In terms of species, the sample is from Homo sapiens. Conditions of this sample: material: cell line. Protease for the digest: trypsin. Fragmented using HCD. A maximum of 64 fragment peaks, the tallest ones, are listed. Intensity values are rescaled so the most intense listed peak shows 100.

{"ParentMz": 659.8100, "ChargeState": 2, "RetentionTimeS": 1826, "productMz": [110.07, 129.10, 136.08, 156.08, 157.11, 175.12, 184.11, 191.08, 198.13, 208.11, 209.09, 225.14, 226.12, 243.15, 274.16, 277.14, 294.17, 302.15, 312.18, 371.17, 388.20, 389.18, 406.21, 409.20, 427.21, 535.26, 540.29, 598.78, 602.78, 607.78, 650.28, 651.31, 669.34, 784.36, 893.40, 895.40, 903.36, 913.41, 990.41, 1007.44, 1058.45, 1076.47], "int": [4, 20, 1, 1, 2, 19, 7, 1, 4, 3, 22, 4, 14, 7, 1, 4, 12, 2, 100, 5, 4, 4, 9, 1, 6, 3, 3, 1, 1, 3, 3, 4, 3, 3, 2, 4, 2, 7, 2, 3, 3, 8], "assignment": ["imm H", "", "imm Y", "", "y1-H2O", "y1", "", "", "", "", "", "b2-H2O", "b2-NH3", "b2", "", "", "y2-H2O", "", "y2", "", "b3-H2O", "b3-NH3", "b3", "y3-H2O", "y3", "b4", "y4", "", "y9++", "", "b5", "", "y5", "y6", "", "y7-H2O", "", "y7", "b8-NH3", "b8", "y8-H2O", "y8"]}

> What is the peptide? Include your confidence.
NKYEDEIN(deam)HR, 99%

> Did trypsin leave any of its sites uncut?
1 altogether: after K2.

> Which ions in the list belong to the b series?
b2, b3, b4, b5 and b8.

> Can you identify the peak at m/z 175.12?
The peak at m/z 175.12 is assigned to y1, which represents the last residue (R), charge 1+.

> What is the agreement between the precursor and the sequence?
The calculated m/z is 659.8047, so the error is +8.0 ppm.